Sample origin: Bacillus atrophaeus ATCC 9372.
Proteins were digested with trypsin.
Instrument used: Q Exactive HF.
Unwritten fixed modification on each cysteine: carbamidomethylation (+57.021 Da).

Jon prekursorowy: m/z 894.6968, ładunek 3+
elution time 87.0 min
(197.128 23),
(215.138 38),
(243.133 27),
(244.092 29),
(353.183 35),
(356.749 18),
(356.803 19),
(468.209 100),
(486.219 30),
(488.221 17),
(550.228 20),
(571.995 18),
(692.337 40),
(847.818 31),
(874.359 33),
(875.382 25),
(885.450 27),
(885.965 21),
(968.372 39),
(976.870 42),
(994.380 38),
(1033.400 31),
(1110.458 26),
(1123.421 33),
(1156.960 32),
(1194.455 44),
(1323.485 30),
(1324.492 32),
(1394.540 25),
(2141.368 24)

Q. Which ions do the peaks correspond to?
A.
- a2, 215.14
- b2, 243.13
- internal QD, 244.09
- b3-18, 353.18
- b4-18, 468.21
- b4, 486.22
- y4, 550.23
- y14^2+, 847.82
- y16-17^2+, 968.37
- y16^2+, 976.87
- y7, 994.38
- y17^2+, 1033.40
- y8, 1123.42
- y9, 1194.46
- y10, 1323.49
- y10 M+1, 1324.49
- y11, 1394.54

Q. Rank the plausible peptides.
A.
* EIQDMIEEDGQAEAECHFCNEK [99%]

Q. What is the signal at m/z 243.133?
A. The ion at m/z 243.133 is b2, corresponding to the first 2 residues (EI), charge 1+.

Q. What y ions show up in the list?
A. y4, y7, y8, y9, y10, y11, y14, y16 and y17.